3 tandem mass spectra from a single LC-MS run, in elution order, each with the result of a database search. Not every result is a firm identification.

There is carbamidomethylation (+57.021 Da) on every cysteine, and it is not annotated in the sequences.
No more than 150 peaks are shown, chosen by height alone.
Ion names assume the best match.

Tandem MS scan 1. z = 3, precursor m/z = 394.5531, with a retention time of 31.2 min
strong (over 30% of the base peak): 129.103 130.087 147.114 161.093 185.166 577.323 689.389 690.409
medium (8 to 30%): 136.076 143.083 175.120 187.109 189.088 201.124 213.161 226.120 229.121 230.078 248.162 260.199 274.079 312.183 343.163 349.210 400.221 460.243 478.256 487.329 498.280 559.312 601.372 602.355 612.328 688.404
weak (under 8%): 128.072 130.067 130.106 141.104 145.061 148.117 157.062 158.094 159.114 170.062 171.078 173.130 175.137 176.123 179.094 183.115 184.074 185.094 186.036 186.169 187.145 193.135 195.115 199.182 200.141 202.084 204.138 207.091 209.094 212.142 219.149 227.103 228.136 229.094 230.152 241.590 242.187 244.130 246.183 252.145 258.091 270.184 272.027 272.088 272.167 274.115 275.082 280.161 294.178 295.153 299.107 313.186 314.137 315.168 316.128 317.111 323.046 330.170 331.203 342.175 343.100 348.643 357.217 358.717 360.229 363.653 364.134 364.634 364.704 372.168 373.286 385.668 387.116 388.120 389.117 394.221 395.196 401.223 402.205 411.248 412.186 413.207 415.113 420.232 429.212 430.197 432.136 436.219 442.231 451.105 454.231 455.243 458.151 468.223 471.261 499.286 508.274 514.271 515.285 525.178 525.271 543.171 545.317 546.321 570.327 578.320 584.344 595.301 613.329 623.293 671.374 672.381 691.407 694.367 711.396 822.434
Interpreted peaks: [(175.120, "y1 +R"), (312.183, "y2 +H"), (411.248, "y3 +V"), (498.280, "y4 +S"), (612.328, "y5 +N"), (711.396, "y6 +V"), (420.232, "y7^2+ +Q"), (244.130, "b2 +KD"), (471.261, "b4 +VQ"), (570.327, "b5 +V"), (158.094, "y1-NH3"), (295.153, "y2-NH3"), (595.301, "y5-NH3"), (694.367, "y6-NH3"), (822.434, "y7-NH3"), (226.120, "b2-H2O"), (227.103, "b2-NH3"), (454.231, "b4-NH3"), (176.123, "y1 M+1"), (313.186, "y2 M+1"), (499.286, "y4 M+1"), (613.329, "y5 M+1")]
Potential peptides:
1) KDVQVNSVHR (90%)
PTMs: none | Monoisotopic mass: 1180.6313 Da | Mass error: +5.2 ppm | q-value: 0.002 | Protein's organism: Bombyx mori | Measured neutral mass: 1180.637 Da

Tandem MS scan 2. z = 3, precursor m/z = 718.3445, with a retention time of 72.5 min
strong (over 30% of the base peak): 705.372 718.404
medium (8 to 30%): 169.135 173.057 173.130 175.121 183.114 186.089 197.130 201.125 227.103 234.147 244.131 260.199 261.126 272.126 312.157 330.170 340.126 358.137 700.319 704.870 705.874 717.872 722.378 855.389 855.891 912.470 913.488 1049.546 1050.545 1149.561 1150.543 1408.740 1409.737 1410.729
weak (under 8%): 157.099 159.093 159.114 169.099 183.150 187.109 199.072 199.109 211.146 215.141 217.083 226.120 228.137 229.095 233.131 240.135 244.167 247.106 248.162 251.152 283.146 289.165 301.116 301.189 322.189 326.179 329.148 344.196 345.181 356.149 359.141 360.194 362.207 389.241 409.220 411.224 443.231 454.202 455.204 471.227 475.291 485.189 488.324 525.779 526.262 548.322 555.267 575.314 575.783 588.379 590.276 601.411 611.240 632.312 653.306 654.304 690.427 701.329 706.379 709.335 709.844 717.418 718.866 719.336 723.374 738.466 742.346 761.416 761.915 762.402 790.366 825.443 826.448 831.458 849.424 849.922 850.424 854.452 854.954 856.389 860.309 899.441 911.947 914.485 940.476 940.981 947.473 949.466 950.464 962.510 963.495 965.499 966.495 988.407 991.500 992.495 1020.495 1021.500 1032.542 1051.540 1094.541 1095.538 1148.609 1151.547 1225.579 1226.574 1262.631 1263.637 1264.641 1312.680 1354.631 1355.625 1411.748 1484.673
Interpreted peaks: [(248.162, "y2 +TK"), (411.224, "y3 +Y"), (526.262, "y4 +D"), (722.378, "y6 +PV"), (965.499, "y8 +DK"), (1094.541, "y9 +E"), (1225.579, "y10 +M"), (1354.631, "y11 +E"), (742.346, "y12^2+ +E"), (855.389, "y14^2+ +PE"), (201.125, "b2 +LS"), (330.170, "b3 +E"), (183.114, "b2-H2O"), (312.157, "b3-H2O"), (173.130, "a2"), (855.891, "y14^2+ M+1"), (856.389, "y14^2+ M+2"), (966.495, "y8 M+1"), (1095.538, "y9 M+1"), (1226.574, "y10 M+1"), (1355.625, "y11 M+1")]
Potential peptides:
1) LSELPEEEMEDKPVDYTK selected as M+1 (99%)
PTMs: none | Monoisotopic mass: 2150.9929 Da | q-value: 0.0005 | Measured neutral mass: 2152.012 Da (M+1 peak)

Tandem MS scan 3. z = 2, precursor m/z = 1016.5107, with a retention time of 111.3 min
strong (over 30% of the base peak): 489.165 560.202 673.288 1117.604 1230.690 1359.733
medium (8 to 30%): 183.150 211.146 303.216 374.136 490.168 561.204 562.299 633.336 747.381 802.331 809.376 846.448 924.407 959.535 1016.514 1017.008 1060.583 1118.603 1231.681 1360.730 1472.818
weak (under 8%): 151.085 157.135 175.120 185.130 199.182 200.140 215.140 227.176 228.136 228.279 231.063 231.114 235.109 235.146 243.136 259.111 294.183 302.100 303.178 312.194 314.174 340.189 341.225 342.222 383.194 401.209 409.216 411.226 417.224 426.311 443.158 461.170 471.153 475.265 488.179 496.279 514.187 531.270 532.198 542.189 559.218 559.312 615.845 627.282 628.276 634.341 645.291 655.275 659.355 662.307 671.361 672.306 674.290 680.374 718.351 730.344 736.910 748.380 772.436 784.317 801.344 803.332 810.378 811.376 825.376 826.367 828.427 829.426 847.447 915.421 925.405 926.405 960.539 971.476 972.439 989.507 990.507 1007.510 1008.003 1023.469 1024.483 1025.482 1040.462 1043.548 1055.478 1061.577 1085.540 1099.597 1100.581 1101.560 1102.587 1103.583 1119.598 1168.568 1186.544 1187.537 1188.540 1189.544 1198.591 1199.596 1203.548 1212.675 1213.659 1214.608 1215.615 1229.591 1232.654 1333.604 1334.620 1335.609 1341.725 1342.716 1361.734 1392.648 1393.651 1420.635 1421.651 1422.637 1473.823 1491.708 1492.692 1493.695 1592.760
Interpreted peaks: [(828.427, "y6"), (1229.591, "y10"), (1392.648, "y11 +Y"), (1491.708, "y12 +V"), (1592.760, "y13 +T"), (1186.544, "b11-NH3"), (829.426, "y6 M+1"), (1393.651, "y11 M+1")]
Potential peptides:
1) LDPLTVYSAQDFEYELK selected as M+1 (40%)
Measured neutral mass: 2031.007 Da (M+1 peak)

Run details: Organism of origin: Bombyx mori. Sample conditions: material: whole animal; time: egg, freshly laid (white); stage: egg. Digestion of the proteins employed trypsin. Fragmentation by HCD; spectra measured on Orbitrap Exploris 480.